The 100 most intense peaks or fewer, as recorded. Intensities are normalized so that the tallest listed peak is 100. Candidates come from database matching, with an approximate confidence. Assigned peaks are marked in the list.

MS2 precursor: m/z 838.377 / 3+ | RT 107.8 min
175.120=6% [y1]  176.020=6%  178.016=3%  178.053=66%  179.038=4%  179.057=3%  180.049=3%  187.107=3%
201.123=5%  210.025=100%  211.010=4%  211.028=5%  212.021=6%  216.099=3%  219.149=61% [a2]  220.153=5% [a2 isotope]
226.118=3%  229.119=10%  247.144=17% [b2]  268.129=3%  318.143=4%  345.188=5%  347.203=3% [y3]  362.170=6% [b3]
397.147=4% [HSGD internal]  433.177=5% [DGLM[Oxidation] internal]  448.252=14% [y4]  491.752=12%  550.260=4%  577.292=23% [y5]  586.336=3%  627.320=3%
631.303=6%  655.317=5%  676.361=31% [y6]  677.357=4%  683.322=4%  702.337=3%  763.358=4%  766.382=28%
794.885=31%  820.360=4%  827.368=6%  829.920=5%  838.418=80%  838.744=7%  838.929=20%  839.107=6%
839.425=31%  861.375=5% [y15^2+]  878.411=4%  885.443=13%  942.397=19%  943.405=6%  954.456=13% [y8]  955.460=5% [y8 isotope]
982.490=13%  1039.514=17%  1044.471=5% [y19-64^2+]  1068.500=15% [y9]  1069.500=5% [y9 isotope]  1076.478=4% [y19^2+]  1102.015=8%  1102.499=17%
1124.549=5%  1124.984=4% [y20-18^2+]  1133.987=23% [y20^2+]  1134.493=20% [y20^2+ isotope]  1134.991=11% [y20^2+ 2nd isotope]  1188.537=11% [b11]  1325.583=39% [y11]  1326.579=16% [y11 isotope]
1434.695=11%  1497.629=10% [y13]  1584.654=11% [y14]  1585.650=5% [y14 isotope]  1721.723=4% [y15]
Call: FVDGLM[Oxidation]IHSGDPC[Carbamidomethyl]NDYVETATR (near certain)
Share of listed intensity explained: 38%
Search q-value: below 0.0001

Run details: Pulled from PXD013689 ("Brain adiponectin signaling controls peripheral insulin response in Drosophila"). The specimen is from Drosophila melanogaster. Conditions of this sample: material: whole larvae lysate; extract: anti-Myc immunoprecipitation. Enzyme: trypsin. Measurements were performed with Q Exactive as the instrument.